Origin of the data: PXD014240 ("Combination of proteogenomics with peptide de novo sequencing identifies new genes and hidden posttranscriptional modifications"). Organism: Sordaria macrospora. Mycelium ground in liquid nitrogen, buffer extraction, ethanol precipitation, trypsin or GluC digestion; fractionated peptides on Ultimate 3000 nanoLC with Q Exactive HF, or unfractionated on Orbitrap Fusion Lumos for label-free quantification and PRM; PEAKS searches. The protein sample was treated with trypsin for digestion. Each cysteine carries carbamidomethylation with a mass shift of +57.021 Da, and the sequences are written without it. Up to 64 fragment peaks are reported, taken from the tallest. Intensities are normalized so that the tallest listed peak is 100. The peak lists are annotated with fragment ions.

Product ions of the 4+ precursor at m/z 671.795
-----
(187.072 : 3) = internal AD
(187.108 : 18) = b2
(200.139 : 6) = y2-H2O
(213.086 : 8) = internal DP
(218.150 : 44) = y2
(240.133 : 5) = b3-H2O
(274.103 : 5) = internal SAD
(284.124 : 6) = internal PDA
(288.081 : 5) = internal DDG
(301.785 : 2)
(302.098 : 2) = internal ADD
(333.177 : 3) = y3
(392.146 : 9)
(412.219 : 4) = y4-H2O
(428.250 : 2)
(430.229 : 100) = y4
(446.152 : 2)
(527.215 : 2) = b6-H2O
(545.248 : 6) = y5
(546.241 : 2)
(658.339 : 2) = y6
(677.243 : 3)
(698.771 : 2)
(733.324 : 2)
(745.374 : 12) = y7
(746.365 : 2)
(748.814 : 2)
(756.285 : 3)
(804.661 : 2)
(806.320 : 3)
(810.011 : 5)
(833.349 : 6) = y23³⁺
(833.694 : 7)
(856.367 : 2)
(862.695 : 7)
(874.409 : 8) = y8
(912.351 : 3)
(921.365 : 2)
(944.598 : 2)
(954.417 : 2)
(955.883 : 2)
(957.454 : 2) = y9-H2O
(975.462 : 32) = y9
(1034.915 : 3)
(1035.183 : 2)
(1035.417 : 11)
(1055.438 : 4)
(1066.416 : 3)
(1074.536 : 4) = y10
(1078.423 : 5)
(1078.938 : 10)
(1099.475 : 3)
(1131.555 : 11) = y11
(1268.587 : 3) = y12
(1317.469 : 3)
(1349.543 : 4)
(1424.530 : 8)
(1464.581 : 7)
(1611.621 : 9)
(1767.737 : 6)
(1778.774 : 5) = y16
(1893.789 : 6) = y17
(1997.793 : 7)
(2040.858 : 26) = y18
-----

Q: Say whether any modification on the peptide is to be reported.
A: Modifications to report: none.

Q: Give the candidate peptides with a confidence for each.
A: VSADDGVFDHEEDHGVTESLDPDAK (prob. 0.99)

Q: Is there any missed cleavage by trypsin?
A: Zero missed sites.

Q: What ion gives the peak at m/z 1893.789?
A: m/z 1893.789 is assigned as y17, that is, the last 17 residues (DHEEDHGVTESLDPDAK), charge 1+.